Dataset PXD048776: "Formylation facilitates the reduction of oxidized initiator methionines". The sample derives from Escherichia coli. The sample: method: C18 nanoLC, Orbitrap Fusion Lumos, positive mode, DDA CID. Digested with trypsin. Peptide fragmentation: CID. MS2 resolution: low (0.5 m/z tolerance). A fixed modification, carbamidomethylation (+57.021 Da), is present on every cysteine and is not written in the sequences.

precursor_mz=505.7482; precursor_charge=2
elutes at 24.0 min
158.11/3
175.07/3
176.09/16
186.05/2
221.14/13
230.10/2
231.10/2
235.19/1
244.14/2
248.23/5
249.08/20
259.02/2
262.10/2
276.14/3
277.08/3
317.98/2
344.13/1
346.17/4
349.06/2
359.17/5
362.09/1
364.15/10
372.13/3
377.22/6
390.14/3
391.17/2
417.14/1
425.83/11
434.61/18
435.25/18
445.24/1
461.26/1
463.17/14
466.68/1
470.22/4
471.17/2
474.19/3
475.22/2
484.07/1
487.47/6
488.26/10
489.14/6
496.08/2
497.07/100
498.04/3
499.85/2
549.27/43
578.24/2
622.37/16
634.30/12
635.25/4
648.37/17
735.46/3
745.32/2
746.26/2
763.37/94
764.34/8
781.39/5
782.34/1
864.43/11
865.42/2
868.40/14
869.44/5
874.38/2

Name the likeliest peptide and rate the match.
AASFQETTR
How sure: confident
Also possible: none found

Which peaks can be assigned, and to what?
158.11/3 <y1-NH3>
175.07/3 <y1>
176.09/16 <?>
186.05/2 <?>
221.14/13 <?>
230.10/2 <b3>
231.10/2 <?>
235.19/1 <?>
244.14/2 <?>
248.23/5 <?>
249.08/20 <?>
259.02/2 <?>
262.10/2 <?>
276.14/3 <y2>
277.08/3 <?>
317.98/2 <?>
344.13/1 <?>
346.17/4 <?>
349.06/2 <?>
359.17/5 <?>
362.09/1 <?>
364.15/10 <?>
372.13/3 <?>
377.22/6 <?>
390.14/3 <?>
391.17/2 <?>
417.14/1 <?>
425.83/11 <y7-H2O^2>
434.61/18 <y7^2>
435.25/18 <?>
445.24/1 <?>
461.26/1 <?>
463.17/14 <?>
466.68/1 <?>
470.22/4 <y8^2>
471.17/2 <?>
474.19/3 <?>
475.22/2 <?>
484.07/1 <?>
487.47/6 <?>
488.26/10 <b5-NH3 or y4-H2O>
489.14/6 <?>
496.08/2 <?>
497.07/100 <parent-H2O^2>
498.04/3 <?>
499.85/2 <?>
549.27/43 <?>
578.24/2 <?>
622.37/16 <?>
634.30/12 <y5 or b6>
635.25/4 <?>
648.37/17 <?>
735.46/3 <b7>
745.32/2 <?>
746.26/2 <?>
763.37/94 <y6-H2O>
764.34/8 <?>
781.39/5 <y6>
782.34/1 <y6 isotope>
864.43/11 <?>
865.42/2 <?>
868.40/14 <y7>
869.44/5 <y7 isotope>
874.38/2 <?>

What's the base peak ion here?
The ion parent-H2O^2 accounts for m/z 497.07: the whole peptide after loss of water.

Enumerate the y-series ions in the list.
y1, y2, y6, y7 and y8.

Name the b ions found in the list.
b3 and b7.